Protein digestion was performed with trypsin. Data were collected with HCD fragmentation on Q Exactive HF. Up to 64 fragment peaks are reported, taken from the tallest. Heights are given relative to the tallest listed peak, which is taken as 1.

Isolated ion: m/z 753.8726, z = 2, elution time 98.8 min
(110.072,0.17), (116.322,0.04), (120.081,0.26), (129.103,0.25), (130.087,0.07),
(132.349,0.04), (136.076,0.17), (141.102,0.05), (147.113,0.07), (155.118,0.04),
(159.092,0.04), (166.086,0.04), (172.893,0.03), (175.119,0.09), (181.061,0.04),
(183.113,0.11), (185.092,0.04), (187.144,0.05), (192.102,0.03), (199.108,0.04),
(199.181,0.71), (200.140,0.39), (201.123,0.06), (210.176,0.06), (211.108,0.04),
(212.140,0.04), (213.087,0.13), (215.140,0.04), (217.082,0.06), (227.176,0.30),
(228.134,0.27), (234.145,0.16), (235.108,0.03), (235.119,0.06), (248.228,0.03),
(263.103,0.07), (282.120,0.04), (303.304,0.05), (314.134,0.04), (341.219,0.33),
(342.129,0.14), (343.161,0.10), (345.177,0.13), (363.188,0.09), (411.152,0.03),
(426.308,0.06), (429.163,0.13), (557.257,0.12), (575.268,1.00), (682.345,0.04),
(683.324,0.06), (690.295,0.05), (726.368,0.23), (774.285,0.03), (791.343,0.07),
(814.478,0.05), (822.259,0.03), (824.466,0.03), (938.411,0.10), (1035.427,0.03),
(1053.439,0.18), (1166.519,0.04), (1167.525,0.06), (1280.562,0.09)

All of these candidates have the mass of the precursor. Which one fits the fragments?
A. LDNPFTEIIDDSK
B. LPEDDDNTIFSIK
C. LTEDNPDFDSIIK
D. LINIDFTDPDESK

Answer: D

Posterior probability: 0.99
Fragment matches: 575.268 [y5]; 199.181 [a2]; 200.140 [IN-28 internal]; 341.219 [b3]; 227.176 [b2]; 228.134 [IN internal]; 120.081 [imm(F)]; 129.103 [y1-18]; 1053.439 [y9]; 234.145 [y2]; 342.129 [PDE internal]; 345.177 [y3-18]; 213.087 [DP internal]; 429.163 [TDPD internal]; 557.257 [y5-18]; 343.161 [NID internal]; 938.411 [y8]; 363.188 [y3]; 1280.562 [y11]; 791.343 [y7]; 130.087 [y1-17]; 263.103 [DF internal]; 147.113 [y1]; 217.082 [TD internal]; 1167.525 [y10 13C]; 690.295 [y6]; 1166.519 [y10]; 314.134 [TDP internal]; 185.092 [DP-28 internal]; 1035.427 [y9-18]; 235.108 [DF-28 internal]